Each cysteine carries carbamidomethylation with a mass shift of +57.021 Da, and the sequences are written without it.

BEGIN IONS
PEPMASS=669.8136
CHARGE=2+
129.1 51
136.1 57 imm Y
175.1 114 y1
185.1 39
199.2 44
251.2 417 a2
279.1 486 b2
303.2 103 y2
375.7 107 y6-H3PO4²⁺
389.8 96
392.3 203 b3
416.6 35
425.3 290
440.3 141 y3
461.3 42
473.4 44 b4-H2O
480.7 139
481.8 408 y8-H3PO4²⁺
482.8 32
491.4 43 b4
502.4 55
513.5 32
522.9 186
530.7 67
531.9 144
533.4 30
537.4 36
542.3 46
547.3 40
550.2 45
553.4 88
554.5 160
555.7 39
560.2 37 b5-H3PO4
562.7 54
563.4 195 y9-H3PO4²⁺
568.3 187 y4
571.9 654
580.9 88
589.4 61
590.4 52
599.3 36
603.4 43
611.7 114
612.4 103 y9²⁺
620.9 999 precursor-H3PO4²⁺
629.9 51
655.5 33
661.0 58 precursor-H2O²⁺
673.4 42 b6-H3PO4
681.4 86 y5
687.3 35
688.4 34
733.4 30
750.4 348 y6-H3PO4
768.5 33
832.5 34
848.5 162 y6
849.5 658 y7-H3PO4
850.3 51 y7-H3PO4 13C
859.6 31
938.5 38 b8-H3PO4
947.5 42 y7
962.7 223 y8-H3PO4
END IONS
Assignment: DYLVS(+79.97)LQHQR
Estimated confidence: secure, 99%
Close rivals: none
Modified residues: phosphorylation on S5
Molecular formula: C55H88N17O20P
Monoisotopic mass: 1337.6129 Da
Precursor error: -0.2 ppm
Explained intensity: 63%
Backbone bonds with an ion: 9 of 9
Species: Homo sapiens
Precursor neutral mass: 1337.613 Da

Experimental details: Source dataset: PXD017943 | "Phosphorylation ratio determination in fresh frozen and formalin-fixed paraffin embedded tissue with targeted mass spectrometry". Sample origin: Homo sapiens. Sample details: material: formalin-fixed paraffin-embedded brain tissue; clinical group: glioblastoma multiforme. Instrument used: Orbitrap Fusion Lumos. The fragment scans are low resolution (about ±0.5 m/z).